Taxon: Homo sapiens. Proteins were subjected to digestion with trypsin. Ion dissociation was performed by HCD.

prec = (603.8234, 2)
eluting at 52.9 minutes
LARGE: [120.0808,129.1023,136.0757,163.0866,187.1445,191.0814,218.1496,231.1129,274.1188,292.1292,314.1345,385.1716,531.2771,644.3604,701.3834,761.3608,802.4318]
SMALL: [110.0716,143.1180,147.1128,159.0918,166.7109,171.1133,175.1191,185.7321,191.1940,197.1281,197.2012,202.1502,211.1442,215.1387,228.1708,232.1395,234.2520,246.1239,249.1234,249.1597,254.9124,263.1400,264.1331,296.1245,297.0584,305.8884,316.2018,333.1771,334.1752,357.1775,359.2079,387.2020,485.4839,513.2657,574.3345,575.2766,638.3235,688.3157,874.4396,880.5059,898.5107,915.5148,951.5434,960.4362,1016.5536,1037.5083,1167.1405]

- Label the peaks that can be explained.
  m/z 147.1128: y1
m/z 218.1496: y2
m/z 333.1771: y3
m/z 531.2771: y5
m/z 644.3604: y6
m/z 701.3834: y7
m/z 802.4318: y8
m/z 915.5148: y9
m/z 1016.5536: y10
m/z 191.0814: b1
m/z 292.1292: b2
m/z 129.1023: y1-18
m/z 513.2657: y5-18
m/z 274.1188: b2-18
m/z 387.2020: b3-18
m/z 163.0866: a1
m/z 264.1331: a2
m/z 143.1180: internal GL-28
m/z 171.1133: internal GL
m/z 187.1445: internal TI-28
m/z 197.1281: internal TI-18
m/z 211.1442: internal LP
m/z 215.1387: internal TI
m/z 296.1245: internal PTD-18
m/z 314.1345: internal PTD
m/z 385.1716: internal PTDA
m/z 120.0808: Imm-F

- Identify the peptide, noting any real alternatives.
  1) [+43.0058]-FTITGLPTDAK, 0.99